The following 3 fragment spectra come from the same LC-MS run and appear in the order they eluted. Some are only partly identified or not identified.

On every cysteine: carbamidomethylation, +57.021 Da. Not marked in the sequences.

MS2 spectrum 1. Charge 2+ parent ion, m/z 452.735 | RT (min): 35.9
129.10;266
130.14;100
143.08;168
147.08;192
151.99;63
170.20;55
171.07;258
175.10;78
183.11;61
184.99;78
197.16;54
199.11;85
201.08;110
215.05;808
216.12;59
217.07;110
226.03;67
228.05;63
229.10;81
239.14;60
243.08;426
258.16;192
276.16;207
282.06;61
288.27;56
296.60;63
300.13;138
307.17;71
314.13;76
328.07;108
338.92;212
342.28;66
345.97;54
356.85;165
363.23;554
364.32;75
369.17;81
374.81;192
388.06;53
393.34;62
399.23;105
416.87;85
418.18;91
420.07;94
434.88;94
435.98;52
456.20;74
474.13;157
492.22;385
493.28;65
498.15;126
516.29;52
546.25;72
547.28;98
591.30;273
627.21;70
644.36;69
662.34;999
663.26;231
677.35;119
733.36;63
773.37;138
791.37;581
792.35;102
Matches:
1. LEAVESEK 99%
Molecular formula: C38H65N9O16 | Source protein: Uncharacterized protein (A0A3Q7IA95) | Position in protein: 146-153 | Order not fixed by the main ion series: none
Fragment assignments:
y1+ 147.08
y2+ 276.16
y3+ 363.23
y4+ 492.22
y5+ 591.30
y6+ 662.34
y7+ 791.37
b2+ 243.08
b3+ 314.13
y1-H2O+ 129.10
y2-H2O+ 258.16
y6-H2O+ 644.36
y7-H2O+ 773.37
a2+ 215.05
y3+ isotope 364.32
y4+ isotope 493.28
y6+ isotope 663.26
y7+ isotope 792.35

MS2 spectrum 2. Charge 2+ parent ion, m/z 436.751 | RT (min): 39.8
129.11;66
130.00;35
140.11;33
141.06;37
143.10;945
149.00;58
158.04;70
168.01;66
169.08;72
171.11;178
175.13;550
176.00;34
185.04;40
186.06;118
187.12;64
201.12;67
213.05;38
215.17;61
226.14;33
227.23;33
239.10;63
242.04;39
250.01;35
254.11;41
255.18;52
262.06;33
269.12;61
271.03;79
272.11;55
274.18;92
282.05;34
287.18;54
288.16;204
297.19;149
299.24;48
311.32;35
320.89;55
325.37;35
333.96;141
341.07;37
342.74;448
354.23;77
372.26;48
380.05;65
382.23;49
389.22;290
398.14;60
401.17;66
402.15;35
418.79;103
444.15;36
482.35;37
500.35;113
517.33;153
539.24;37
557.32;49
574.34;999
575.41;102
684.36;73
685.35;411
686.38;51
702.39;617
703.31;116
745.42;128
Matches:
1. GLQGQTIR 95%
Molecular formula: C36H65N13O12 | Source protein: demethylphylloquinone reductase (LOC101263978, A0A3Q7FJ59) | Position in protein: 364-371 | Order not fixed by the main ion series: G1-L2
Fragment assignments:
y1+ 175.13
y2+ 288.16
y3+ 389.22
y4+ 517.33
y5+ 574.34
y6+ 702.39
b2+ 171.11
b3+ 299.24
y3-NH3+ 372.26
y4-NH3+ 500.35
y6-H2O+ 684.36
y6-NH3+ 685.35
y6-H2O++ 342.74
b3-NH3+ 282.05
a2+ 143.10
y5+ isotope 575.41
y6-NH3+ isotope 686.38
y6+ isotope 703.31

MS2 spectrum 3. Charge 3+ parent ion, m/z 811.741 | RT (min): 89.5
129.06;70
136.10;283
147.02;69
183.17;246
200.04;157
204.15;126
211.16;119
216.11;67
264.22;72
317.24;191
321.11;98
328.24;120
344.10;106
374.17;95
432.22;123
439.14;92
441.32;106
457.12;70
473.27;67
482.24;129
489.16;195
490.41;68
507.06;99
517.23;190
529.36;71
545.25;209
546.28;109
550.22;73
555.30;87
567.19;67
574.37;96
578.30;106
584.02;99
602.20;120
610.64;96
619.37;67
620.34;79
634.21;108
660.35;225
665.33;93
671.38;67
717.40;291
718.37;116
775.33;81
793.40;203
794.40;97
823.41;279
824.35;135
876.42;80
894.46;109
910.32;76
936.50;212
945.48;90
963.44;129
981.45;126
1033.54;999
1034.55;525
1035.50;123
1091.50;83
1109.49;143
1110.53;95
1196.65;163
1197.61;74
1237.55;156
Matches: no confident match

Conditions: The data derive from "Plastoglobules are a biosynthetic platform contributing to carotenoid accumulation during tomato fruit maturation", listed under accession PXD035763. Organism(s): Solanum lycopersicum. The sample: strain: Micro-Tom; material: fruit plastoglobules. Protease: trypsin. The instrument in this experiment was Orbitrap Exploris 480. MS2 resolution: low (0.5 m/z tolerance).